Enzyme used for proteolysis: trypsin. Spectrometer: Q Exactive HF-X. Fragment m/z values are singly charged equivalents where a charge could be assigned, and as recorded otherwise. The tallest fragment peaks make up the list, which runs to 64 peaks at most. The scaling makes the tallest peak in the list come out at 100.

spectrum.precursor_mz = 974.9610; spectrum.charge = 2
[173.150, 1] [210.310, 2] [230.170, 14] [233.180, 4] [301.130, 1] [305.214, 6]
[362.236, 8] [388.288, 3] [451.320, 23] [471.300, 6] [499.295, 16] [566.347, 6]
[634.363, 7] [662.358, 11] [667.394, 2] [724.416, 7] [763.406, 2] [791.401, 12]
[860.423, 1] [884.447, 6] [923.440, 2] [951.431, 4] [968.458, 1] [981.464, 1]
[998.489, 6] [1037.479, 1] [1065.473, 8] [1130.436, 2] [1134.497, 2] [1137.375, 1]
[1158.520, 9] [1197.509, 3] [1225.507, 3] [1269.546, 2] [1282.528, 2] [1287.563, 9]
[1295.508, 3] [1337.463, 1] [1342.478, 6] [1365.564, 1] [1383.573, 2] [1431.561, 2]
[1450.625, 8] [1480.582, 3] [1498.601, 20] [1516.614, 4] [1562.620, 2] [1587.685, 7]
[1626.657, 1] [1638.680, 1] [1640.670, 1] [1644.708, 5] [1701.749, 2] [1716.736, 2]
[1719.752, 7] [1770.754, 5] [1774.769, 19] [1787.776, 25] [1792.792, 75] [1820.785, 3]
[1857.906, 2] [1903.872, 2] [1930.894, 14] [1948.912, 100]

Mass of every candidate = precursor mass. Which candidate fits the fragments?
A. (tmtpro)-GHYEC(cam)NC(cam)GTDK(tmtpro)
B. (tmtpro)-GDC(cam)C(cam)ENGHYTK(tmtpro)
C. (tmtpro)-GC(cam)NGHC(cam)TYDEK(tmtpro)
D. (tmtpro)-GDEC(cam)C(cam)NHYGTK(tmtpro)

Answer: A
Matched b and y ions stand at 20 for A, 4 for B, 4 for C and 4 for D.

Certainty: high
Fragment matches:
  451.320 y1
  566.347 y2
  667.394 y3
  724.416 y4
  884.447 y5
  998.489 y6
  1158.520 y7
  1287.563 y8
  1450.625 y9
  1587.685 y10
  362.236 b1
  499.295 b2
  662.358 b3
  791.401 b4
  951.431 b5
  1065.473 b6
  1225.507 b7
  1282.528 b8
  1383.573 b9
  1498.601 b10
  981.464 y6-NH3
  1269.546 y8-H2O
  1365.564 b9-H2O
  1480.582 b10-H2O
  471.300 a2
  634.363 a3
  763.406 a4
  923.440 a5
  1037.479 a6
  1197.509 a7
  1948.912 precursor
  305.214 whole tag